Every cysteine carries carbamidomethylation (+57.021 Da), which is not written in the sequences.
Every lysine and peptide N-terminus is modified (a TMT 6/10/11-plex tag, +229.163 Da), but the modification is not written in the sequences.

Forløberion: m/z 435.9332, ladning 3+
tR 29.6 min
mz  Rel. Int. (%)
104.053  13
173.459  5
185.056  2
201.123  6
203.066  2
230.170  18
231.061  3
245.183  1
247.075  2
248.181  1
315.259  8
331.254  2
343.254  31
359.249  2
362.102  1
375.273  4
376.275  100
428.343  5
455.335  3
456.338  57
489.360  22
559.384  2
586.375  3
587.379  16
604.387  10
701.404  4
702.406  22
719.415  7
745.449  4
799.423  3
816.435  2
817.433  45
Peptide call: LLMDDLK, very strong
Modified residues: only the fixed ones | Mass error: -0.1 ppm | Explained intensity: 93% | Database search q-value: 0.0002 | Precursor neutral mass: 1304.778 Da | Order taken from the database: none
Marked peaks: 104.053 (Imm-M) | 203.066 (internal-DD-CO) | 230.170 (whole tag) | 231.061 (internal-DD) | 245.183 (y2++) | 247.075 (internal-MD) | 315.259 (a1) | 343.254 (b1) | 359.249 (y1-NH3) | 362.102 (internal-MDD) | 376.275 (y1) | 428.343 (a2) | 456.338 (b2) | 489.360 (y2) | 559.384 (a3) | 586.375 (y3-H2O) | 587.379 (b3) | 604.387 (y3) | 701.404 (y4-H2O) | 702.406 (b4) | 719.415 (y4) | 799.423 (b5-H2O) | 817.433 (b5)

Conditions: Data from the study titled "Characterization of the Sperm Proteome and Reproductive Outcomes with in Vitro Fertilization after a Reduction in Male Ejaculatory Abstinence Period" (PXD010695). The origin of the sample is Homo sapiens. Recorded for this sample: material: sperm from semen; clinical group: normal. Proteolysis: trypsin. Setup: Orbitrap Fusion, HCD.